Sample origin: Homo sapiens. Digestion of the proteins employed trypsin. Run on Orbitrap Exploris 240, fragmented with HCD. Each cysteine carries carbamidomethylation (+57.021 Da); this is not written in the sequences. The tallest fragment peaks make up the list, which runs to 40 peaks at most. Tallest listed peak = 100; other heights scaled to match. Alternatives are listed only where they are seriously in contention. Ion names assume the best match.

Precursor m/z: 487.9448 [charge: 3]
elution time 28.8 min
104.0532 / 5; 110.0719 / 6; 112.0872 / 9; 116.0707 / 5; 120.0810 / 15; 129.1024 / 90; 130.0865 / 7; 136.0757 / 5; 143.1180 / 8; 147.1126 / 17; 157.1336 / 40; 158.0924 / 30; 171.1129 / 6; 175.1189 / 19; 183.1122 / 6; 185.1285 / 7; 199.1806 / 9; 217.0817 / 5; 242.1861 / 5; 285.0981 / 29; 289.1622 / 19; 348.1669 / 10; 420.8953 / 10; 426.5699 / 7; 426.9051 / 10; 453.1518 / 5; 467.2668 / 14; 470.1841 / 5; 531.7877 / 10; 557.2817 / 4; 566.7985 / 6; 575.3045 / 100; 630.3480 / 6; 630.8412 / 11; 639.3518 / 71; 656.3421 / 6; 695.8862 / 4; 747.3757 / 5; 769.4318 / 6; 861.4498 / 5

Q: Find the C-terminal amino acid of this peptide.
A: Arginine (R).

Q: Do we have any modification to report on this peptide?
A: Nope.

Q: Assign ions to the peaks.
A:
m/z 175.1189: y1
m/z 289.1622: y2
m/z 467.2668: y7++
m/z 531.7877: y8++
m/z 575.3045: y9++
m/z 639.3518: y10++
m/z 426.5699: y10+++
m/z 185.1285: b2
m/z 158.0924: y1-NH3
m/z 557.2817: y4-NH3
m/z 656.3421: y5-NH3
m/z 769.4318: y6-NH3
m/z 630.3480: y10-H2O++
m/z 630.8412: y10-NH3++
m/z 157.1336: a2
m/z 217.0817: SE internal
m/z 242.1861: LK internal
m/z 112.0872: imm(R-NH3)
m/z 120.0810: imm(F)
m/z 426.9051: y10+++ 13C

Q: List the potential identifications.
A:
* ALKSEFLVRENR (prob. 99%)